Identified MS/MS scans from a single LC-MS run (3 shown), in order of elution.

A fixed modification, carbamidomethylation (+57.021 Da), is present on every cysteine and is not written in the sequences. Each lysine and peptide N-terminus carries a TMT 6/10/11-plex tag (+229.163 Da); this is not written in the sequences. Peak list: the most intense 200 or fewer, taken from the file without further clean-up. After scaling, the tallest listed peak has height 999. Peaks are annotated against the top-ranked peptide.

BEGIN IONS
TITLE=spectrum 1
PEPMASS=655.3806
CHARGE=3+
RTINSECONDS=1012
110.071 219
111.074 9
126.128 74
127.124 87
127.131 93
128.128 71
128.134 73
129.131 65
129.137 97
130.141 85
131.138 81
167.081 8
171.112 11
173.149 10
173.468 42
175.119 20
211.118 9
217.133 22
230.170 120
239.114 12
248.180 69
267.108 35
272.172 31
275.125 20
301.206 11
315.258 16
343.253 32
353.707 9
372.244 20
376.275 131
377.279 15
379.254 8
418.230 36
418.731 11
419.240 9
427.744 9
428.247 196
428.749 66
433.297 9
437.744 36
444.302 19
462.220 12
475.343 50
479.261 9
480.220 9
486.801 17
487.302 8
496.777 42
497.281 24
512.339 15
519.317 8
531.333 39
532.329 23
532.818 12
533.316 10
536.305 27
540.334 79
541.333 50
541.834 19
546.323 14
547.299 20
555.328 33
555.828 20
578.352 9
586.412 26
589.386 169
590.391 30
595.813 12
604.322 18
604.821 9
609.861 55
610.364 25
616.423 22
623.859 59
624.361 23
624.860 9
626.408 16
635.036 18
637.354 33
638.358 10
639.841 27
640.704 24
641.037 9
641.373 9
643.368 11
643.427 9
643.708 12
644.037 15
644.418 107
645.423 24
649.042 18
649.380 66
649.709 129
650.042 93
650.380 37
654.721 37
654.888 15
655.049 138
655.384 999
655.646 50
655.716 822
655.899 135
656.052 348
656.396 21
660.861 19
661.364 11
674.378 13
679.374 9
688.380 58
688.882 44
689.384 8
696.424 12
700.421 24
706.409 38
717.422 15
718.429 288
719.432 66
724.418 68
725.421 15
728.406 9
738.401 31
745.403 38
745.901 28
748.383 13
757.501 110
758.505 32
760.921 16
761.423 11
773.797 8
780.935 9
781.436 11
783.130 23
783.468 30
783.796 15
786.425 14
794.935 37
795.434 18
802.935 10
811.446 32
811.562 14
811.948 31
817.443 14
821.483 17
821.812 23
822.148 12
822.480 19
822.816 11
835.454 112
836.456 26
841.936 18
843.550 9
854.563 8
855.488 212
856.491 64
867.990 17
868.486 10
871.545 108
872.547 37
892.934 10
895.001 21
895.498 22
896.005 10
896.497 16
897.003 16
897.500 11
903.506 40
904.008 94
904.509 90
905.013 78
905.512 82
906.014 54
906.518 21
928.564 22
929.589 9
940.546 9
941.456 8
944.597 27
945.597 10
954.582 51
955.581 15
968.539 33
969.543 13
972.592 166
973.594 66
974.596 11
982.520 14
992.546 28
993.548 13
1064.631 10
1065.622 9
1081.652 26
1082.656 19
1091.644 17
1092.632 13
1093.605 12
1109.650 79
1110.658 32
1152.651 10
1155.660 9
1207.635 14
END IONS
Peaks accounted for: 376.275 y1+ +K, 475.343 y2+ +V, 589.386 y3+ +N, 718.429 y4+ +E, 855.488 y5+ +H, 428.247 y5++, 992.546 y6+ +H, 496.777 y6++, 547.299 y7++ +T, 1207.635 y8+ +N, 604.322 y8++, 660.861 y9++ +I, 760.921 y11++ +SI, 811.446 y12++ +T, 343.253 b1+ +L, 444.302 b2+ +T, 531.333 b3+ +S, 644.418 b4+ +I, 757.501 b5+ +I, 871.545 b6+ +N, 972.592 b7+ +T, 1109.650 b8+ +H, 555.328 b8++, 623.859 b9++ +H, 688.380 b10++ +E, 745.403 b11++ +N, 794.935 b12++ +V, 700.421 y4-H2O+, 419.240 y5-H2O++, 595.813 y8-NH3++, 802.935 y12-NH3++, 626.408 b4-H2O+, 954.582 b7-H2O+, 1091.644 b8-H2O+, 1092.632 b8-NH3+, 546.323 b8-H2O++, 679.374 b10-H2O++, 786.425 b12-NH3++, 315.258 a1+, 616.423 a4+, 843.550 a6+, 944.597 a7+, 1081.652 a8+, 649.380 parent-H2O+++, 649.709 parent-NH3+++, 655.384 parent+++, 211.118 int. TH-CO, 239.114 int. TH, 267.108 int. HE, 275.125 int. HH, 480.220 int. HENV, 110.071 H immonium, 230.170 whole tag, 126.128 reporter ion, 127.124 reporter ion, 127.131 reporter ion, 128.128 reporter ion, 128.134 reporter ion, 129.131 reporter ion, 129.137 reporter ion, 130.141 reporter ion, 131.138 reporter ion, 111.074 H immonium isotope, 377.279 y1+ isotope, 428.749 y5++ isotope, 497.281 y6++ isotope, 555.828 b8++ isotope, 590.391 y3+ isotope, 604.821 y8++ isotope, 624.361 b9++ isotope, 624.860 b9++ 2nd isotope, 645.423 b4+ isotope, 650.042 parent-NH3+++ isotope, 650.380 parent-NH3+++ 2nd isotope, 655.716 parent+++ isotope, 656.052 parent+++ 2nd isotope, 661.364 y9++ isotope, 688.882 b10++ isotope, 689.384 b10++ 2nd isotope, 719.432 y4+ isotope, 745.901 b11++ isotope, 758.505 b5+ isotope, 761.423 y11++ isotope, 795.434 b12++ isotope, 811.948 y12++ isotope, 856.491 y5+ isotope, 872.547 b6+ isotope, 945.597 a7+ isotope, 955.581 b7-H2O+ isotope, 973.594 b7+ isotope, 974.596 b7+ 2nd isotope, 993.548 y6+ isotope, 1082.656 a8+ isotope, 1110.658 b8+ isotope
Top candidate: LTSIINTHHENVK
Assignment confidence: 99%
Runners-up: none
Modifications: only the fixed ones
Molecular formula: C81[13C]8H148N22[15N]2O25
Precursor mass error: -2.9 ppm
Explained intensity: 72%
Protein match: Glycerol-3-phosphate dehydrogenase [NAD(+)] (CTHT_0056030, G0SC59)
Species: Chaetomium thermophilum
Residues the ladder does not order: none

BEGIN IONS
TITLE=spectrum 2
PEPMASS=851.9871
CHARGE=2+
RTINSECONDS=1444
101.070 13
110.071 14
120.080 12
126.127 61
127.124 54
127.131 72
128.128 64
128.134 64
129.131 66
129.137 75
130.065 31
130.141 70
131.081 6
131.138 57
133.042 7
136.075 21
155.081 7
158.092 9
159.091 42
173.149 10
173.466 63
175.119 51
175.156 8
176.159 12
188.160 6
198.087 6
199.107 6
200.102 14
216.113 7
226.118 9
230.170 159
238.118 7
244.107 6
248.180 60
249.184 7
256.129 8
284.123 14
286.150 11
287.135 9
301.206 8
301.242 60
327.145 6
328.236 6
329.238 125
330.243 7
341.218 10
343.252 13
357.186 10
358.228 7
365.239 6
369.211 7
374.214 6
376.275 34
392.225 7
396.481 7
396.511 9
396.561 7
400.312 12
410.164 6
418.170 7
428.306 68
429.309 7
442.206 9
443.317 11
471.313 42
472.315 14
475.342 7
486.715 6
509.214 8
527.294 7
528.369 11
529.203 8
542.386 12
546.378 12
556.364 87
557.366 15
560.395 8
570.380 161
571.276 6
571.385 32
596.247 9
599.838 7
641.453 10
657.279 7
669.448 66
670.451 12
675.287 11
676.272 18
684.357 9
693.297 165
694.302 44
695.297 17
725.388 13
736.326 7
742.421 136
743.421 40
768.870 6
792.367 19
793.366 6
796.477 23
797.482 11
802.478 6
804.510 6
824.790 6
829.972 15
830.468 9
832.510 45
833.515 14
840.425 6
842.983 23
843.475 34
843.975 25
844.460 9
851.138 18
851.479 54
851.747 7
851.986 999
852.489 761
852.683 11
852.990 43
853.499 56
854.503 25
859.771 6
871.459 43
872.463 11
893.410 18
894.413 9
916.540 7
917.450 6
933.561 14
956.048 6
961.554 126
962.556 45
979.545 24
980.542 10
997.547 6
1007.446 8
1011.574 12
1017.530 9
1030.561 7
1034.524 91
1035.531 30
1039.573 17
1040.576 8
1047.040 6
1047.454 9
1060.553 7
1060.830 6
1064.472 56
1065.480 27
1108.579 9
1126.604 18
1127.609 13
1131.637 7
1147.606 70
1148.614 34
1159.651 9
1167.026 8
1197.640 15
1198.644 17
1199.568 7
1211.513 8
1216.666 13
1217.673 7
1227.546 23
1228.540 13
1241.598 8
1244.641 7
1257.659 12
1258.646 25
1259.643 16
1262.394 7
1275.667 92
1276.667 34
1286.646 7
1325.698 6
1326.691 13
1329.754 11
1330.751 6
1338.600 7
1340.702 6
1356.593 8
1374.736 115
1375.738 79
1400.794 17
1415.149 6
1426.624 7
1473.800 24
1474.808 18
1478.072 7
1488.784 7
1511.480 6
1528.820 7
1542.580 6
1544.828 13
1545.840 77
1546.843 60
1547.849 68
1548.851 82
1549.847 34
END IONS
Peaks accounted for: 175.119 y1+ +R, 374.214 y3+ +AQ, 742.421 y7+, 871.459 y8+ +E, 1034.524 y9+ +Y, 1147.606 y10+ +L, 1275.667 y11+ +Q, 1374.736 y12+ +V, 329.238 b1+ +V, 428.306 b2+ +V, 556.364 b3+ +Q, 669.448 b4+ +L, 832.510 b5+ +Y, 961.554 b6+ +E, 1159.651 b8+ +PT, 1216.666 b9+ +G, 1329.754 b10+ +L, 1400.794 b11+ +A, 158.092 y1-NH3+, 286.150 y2-NH3+, 357.186 y3-NH3+, 527.294 y5-NH3+, 725.388 y7-NH3+, 1257.659 y11-H2O+, 1258.646 y11-NH3+, 301.242 a1+, 400.312 a2+, 528.369 a3+, 641.453 a4+, 804.510 a5+, 933.561 a6+, 842.983 parent-H2O++, 843.475 parent-NH3++, 851.986 parent++, 199.107 int. PT, 200.102 int. AQ, 238.118 int. PTG-H2O, 256.129 int. PTG, 341.218 int. VQL, 369.211 int. PTGL, 101.070 Q immonium, 136.075 Y immonium, 230.170 whole tag, 126.127 reporter ion, 127.124 reporter ion, 127.131 reporter ion, 128.128 reporter ion, 128.134 reporter ion, 129.131 reporter ion, 129.137 reporter ion, 130.141 reporter ion, 131.138 reporter ion, 330.243 b1+ isotope, 429.309 b2+ isotope, 557.366 b3+ isotope, 670.451 b4+ isotope, 743.421 y7+ isotope, 833.515 b5+ isotope, 843.975 parent-NH3++ isotope, 852.489 parent++ isotope, 852.990 parent++ 2nd isotope, 853.499 parent++ 3rd isotope, 872.463 y8+ isotope, 962.556 b6+ isotope, 1035.531 y9+ isotope, 1148.614 y10+ isotope, 1217.673 b9+ isotope, 1259.643 y11-NH3+ isotope, 1276.667 y11+ isotope, 1330.751 b10+ isotope, 1375.738 y12+ isotope
Top candidate: VVQLYEPTGLAQR
Assignment confidence: 99%
Runners-up: none
Modifications: only the fixed ones
Molecular formula: C74[13C]4H128N19[15N]O22
Precursor mass error: -1.2 ppm
Explained intensity: 67%
Protein match: MIOS-like alpha-solenoid domain-containing protein (CTHT_0025440, G0S5Z2)
Species: Chaetomium thermophilum
Residues the ladder does not order: P7-T8

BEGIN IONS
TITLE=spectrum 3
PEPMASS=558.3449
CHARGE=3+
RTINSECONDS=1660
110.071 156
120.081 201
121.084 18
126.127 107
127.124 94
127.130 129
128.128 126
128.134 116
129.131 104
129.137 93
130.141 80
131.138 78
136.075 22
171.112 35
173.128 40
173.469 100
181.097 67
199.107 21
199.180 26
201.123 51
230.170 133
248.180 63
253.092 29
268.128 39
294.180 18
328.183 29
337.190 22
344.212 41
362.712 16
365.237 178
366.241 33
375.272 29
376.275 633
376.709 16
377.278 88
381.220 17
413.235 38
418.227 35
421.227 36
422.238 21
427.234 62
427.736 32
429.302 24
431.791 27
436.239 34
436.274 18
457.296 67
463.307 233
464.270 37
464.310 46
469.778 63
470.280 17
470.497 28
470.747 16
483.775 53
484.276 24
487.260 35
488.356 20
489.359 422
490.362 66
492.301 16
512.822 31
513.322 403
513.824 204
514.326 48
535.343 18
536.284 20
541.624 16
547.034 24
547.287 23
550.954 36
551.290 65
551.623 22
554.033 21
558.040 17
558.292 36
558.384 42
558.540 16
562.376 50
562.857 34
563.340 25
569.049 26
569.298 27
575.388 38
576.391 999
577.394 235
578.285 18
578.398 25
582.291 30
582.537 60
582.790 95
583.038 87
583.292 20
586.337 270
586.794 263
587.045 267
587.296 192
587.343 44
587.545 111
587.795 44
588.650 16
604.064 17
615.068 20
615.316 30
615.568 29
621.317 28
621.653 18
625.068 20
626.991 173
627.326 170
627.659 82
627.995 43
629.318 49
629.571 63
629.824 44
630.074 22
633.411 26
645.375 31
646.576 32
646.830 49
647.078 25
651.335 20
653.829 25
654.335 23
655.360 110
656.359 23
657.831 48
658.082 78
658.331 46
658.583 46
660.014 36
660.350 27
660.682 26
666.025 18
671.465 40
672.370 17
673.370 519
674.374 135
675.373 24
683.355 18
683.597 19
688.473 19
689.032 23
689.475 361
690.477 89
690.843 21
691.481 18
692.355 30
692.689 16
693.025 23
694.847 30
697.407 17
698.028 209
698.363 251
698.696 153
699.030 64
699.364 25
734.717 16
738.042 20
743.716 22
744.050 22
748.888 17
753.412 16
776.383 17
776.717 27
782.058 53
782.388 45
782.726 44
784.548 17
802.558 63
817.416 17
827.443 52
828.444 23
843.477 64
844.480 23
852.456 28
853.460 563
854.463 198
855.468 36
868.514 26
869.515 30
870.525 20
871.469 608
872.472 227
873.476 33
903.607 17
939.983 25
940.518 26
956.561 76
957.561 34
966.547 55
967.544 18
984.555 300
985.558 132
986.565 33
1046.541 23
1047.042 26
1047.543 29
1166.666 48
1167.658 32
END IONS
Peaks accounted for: 376.275 y1+ +K, 489.359 y2+ +L, 576.391 y3+ +S, 689.475 y4+ +L, 802.558 y5+ +L, 903.607 y6+ +T, 344.212 b1+ +N, 457.296 b2+ +I, 586.337 b3+ +E, 673.370 b4+ +S, 871.469 b6+ +PT, 984.555 b7+ +L, 558.384 y3-H2O+, 671.465 y4-H2O+, 784.548 y5-H2O+, 535.343 y8-H2O++, 655.360 b4-H2O+, 853.460 b6-H2O+, 966.547 b7-H2O+, 1166.666 b9-H2O+, 429.302 a2+, 645.375 a4+, 843.477 a6+, 956.561 a7+, 171.112 int. PT-CO, 173.128 int. LS-CO, 181.097 int. PT-H2O, 199.107 int. PT, 201.123 int. LS, 230.170 whole tag, 126.127 reporter ion, 127.124 reporter ion, 127.130 reporter ion, 128.128 reporter ion, 128.134 reporter ion, 129.131 reporter ion, 129.137 reporter ion, 130.141 reporter ion, 131.138 reporter ion, 377.278 y1+ isotope, 490.362 y2+ isotope, 577.394 y3+ isotope, 578.398 y3+ 2nd isotope, 656.359 b4-H2O+ isotope, 674.374 b4+ isotope, 675.373 b4+ 2nd isotope, 690.477 y4+ isotope, 691.481 y4+ 2nd isotope, 844.480 a6+ isotope, 854.463 b6-H2O+ isotope, 855.468 b6-H2O+ 2nd isotope, 872.472 b6+ isotope, 873.476 b6+ 2nd isotope, 957.561 a7+ isotope, 967.544 b7-H2O+ isotope, 985.558 b7+ isotope, 986.565 b7+ 2nd isotope
Top candidate: NIESPTLLSLK
Assignment confidence: 99%
Runners-up: none
Modifications: only the fixed ones
Molecular formula: C70[13C]8H135N15[15N]2O22
Precursor mass error: -2.9 ppm
Explained intensity: 53%
Protein match: Coatomer subunit alpha (CTHT_0049000, G0SB59)
Species: Chaetomium thermophilum
Residues the ladder does not order: none

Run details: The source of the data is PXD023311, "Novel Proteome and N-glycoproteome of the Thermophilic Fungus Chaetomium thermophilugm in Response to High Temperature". The sample derives from Thermochaetoides thermophila. The digest was prepared with trypsin. Spectra were recorded on Q Exactive Plus using HCD fragmentation.